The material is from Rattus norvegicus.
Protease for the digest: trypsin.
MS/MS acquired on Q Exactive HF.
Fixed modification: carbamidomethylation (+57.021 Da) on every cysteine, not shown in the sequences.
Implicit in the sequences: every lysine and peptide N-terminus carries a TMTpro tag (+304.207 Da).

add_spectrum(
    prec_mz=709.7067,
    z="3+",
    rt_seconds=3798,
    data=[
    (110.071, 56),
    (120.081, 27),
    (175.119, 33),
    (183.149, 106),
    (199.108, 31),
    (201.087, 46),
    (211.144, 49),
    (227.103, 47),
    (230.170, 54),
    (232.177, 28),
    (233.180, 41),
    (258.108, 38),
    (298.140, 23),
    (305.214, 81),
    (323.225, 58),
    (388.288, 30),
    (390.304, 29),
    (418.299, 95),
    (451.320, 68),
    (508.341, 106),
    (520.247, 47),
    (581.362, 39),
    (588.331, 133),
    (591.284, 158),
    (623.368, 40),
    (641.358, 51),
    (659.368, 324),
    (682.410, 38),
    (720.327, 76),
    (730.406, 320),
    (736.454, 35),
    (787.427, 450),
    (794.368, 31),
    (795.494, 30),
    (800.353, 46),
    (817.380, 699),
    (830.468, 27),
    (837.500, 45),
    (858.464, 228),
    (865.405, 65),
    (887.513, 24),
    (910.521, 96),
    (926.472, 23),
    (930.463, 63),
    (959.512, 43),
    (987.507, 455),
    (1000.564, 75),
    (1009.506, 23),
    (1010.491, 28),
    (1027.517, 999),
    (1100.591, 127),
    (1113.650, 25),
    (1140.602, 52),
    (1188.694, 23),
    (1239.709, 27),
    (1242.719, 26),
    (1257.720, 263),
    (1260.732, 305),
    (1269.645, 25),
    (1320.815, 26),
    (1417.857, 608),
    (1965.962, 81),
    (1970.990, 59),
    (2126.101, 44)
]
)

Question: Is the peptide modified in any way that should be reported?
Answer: Modifications to report: none.

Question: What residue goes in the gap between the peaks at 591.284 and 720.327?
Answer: The separation is 129.043, consistent with glutamate (E) at residue mass 129.043.

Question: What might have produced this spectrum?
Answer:
1) PGEAAGAELPLPEAGGSGSR [99%]

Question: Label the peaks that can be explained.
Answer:
1027.517: y11
817.380: y9
987.507: b8
787.427: b6
659.368: b4
730.406: b5
858.464: b7
591.284: y7
588.331: b3
1100.591: b9
183.149: LP-CO internal
305.214: tag ion
720.327: y8
930.463: y10
1140.602: y12
641.358: b4-H2O
211.144: LP internal
520.247: y6
227.103: PE internal
800.353: y9-NH3
201.087: EA internal
959.512: a8
258.108: GEA internal
175.119: y1
199.108: PE-CO internal
1010.491: y11-NH3
830.468: a7
1269.645: y13
1009.506: y11-H2O
298.140: PEA internal

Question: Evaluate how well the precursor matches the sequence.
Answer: By calculation the m/z is 709.7049, which means an error of +2.5 ppm.

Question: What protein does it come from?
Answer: NAC alpha domain containing (Nacad, A0ABK0L8A8), residues 56 to 75 (shared; other genes: 1).